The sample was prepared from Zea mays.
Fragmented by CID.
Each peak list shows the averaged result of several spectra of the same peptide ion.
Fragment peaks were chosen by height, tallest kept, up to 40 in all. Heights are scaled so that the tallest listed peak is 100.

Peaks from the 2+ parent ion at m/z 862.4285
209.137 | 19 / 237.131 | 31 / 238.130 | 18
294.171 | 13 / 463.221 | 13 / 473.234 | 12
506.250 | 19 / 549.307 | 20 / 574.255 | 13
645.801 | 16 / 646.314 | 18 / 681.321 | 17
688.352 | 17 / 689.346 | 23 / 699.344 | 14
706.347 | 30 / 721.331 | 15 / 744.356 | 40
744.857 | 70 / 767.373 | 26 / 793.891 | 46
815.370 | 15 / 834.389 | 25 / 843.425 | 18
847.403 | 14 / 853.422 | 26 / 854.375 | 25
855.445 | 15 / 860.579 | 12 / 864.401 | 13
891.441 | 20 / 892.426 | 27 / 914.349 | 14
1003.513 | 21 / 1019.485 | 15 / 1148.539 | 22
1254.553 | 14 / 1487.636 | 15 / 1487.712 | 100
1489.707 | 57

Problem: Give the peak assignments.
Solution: 721.33 = y7; 834.39 = y8 +L; 891.44 = y9 +G; 1019.49 = y10 +Q; 1148.54 = y11 +E; 1487.71 = y14 +PEI; 744.36 = y14++; 793.89 = y15++ +V; 237.13 = b2 +HV; 463.22 = b4 +PE; 1003.51 = b9; 645.80 = b12++ +TDA; 681.32 = b13++ +A; 815.37 = b7-H2O; 209.14 = a2; 853.42 = precursor-H2O++; 744.86 = y14++ 13C

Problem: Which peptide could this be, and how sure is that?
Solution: HVPEIEQGLTDAAESK (very strong, 99%)

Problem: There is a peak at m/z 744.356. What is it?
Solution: At m/z 744.356 the ion is y14++, which denotes the last 14 residues (PEIEQGLTDAAESK), charge 2+.

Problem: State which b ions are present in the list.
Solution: b2, b4, b9, b12 and b13.

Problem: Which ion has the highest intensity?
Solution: The ion y14 accounts for m/z 1487.712: the last 14 residues (PEIEQGLTDAAESK), charge 1+.